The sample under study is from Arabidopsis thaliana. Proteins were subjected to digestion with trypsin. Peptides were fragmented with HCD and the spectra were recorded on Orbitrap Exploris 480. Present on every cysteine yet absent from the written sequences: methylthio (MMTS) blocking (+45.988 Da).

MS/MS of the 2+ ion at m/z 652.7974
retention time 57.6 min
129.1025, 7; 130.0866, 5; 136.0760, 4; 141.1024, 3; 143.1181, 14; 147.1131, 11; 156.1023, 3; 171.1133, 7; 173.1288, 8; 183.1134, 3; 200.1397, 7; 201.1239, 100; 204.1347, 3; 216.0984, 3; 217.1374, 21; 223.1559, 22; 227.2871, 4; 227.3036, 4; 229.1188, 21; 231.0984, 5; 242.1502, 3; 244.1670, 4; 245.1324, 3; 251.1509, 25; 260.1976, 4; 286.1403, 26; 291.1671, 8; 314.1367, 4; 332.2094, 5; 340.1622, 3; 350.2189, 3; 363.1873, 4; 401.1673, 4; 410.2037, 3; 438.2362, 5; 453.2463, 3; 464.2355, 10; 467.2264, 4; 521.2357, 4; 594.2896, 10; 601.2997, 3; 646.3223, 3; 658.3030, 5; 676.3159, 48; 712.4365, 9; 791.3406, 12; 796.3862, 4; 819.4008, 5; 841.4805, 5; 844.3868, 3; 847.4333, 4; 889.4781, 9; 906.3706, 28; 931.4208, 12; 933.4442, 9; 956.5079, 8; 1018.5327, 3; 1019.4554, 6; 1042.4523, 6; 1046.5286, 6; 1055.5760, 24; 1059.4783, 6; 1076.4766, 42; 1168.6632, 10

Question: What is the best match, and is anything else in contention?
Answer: {"N(+0.98)IGLDDPDTSEK": "confident"}

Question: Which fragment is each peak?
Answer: 147.11: y1, 363.19: y3, 464.24: y4, 676.32: y6, 791.34: y7, 906.37: y8, 1019.46: y9, 1076.48: y10, 229.12: b2, 286.14: b3, 129.10: y1-H2O, 130.09: y1-NH3, 658.30: y6-H2O, 201.12: a2, 143.12: int(IG-CO), 171.11: int(IG), 314.14: int(PDT), 401.17: int(GLDD)